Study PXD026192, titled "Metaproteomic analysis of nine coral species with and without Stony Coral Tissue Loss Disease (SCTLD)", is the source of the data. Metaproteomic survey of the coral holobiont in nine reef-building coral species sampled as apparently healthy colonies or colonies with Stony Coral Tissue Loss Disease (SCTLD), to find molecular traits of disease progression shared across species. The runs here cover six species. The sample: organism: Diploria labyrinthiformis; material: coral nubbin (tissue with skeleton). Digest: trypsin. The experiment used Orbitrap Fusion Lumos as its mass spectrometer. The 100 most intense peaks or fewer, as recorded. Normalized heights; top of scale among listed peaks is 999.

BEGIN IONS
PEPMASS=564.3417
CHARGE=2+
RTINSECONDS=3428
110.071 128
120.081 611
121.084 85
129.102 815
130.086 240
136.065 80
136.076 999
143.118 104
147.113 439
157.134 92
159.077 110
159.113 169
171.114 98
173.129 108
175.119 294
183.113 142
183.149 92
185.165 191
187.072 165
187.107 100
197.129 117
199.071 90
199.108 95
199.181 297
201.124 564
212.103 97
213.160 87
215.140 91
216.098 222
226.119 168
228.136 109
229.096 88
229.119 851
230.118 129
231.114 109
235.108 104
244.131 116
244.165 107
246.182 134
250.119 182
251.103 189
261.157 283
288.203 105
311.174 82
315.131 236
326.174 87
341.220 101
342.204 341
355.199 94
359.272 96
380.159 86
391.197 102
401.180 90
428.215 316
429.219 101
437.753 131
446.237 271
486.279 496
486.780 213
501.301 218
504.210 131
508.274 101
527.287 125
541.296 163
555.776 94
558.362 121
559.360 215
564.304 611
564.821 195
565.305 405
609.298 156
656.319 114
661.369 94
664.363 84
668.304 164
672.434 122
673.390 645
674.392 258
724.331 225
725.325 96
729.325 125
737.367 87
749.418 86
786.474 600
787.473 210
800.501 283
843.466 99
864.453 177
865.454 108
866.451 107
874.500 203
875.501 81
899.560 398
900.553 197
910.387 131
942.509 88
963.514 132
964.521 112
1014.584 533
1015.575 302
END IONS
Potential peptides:
- IDLIDQALVK 99%
PTMs: none
Molecular formula: C51H90N12O16
Precursor mass error: +8.0 ppm
Bond coverage: 7 of 9
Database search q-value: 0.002
Fragment annotation:
y1-H2O	129.102
y1-NH3	130.086
y1	147.113
a2	201.124
b2	229.119
y2	246.182
internal-DQA	315.131
b3	342.204
internal-IDQA	428.215
internal-IDQA iso1	429.219
y5	558.362
y6	673.390
y6 iso1	674.392
y7	786.474
y7 iso1	787.473
y8	899.560
y9	1014.584